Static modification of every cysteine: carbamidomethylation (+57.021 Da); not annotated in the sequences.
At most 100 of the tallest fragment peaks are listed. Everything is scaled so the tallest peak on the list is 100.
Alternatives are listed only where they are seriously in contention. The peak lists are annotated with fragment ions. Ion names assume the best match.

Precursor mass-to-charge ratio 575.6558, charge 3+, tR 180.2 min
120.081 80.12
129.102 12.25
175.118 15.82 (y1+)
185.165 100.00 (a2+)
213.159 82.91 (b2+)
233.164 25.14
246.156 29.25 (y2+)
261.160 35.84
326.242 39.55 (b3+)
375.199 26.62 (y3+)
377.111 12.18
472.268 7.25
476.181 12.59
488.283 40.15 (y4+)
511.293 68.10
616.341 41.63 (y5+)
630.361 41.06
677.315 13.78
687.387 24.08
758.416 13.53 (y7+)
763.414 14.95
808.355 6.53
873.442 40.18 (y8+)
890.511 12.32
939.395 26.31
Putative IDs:
  LVLIGQDLDAAQLEAR (99%)
Mods: none
Calculated mass: 1723.9468 Da
Bonds covered: 9 of 15
Source protein: Protein CobW (cobW, Q88H57)
Position in protein: 333-348
Taxon: Pseudomonas putida
Observed mass: 1723.946 Da

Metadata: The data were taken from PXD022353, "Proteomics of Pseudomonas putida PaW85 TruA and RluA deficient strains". Sampled organism(s): Pseudomonas putida KT2440. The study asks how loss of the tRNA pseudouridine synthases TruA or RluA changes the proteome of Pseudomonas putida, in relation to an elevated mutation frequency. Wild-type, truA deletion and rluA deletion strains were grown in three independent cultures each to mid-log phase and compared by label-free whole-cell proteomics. The sample: strain: PaW85 (KT2440 isogenic); material: whole cells; genotype: rluA deletion; medium: M9 glucose + casamino acids; time: mid-log phase. The digestion used trypsin. Instrument of acquisition: LTQ Orbitrap XL.